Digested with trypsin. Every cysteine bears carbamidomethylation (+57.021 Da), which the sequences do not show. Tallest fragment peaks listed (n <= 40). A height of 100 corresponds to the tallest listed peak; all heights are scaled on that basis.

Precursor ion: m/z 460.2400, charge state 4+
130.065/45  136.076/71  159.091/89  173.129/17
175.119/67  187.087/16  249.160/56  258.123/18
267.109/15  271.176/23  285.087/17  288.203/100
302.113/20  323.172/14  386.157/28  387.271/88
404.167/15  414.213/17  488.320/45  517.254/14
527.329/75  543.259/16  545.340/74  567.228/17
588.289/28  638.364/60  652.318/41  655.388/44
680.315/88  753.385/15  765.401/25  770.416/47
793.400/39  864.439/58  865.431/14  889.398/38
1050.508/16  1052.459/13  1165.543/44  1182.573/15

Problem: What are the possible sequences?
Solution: LYHEHIAWDQGTVLR (confidence 99%)

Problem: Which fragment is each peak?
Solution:
136.076  imm. Y
159.091  imm. W
175.119  y1
249.160  a2
258.123  internal-AW
267.109  internal-HE
271.176  y2-NH3
288.203  y2
302.113  internal-WD
386.157  internal-HEH-H2O
387.271  y3
404.167  internal-HEH
414.213  b3
488.320  y4
517.254  internal-HEHI
527.329  y5-H2O
543.259  b4
545.340  y5
567.228  internal-YHEH
652.318  a5
655.388  y6-H2O
680.315  b5
765.401  a6
770.416  y7-H2O
793.400  b6
864.439  b7
1050.508  b8
1165.543  b9

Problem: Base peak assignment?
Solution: m/z 288.203 corresponds to y2, i.e. the last 2 residues (LR), charge 1+.

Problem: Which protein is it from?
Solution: Carboxymethylenebutenolidase (SMACR_07279, A0A8S8ZN25), residues 389 to 403.

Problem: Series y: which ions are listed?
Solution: y1, y2, y3, y4 and y5.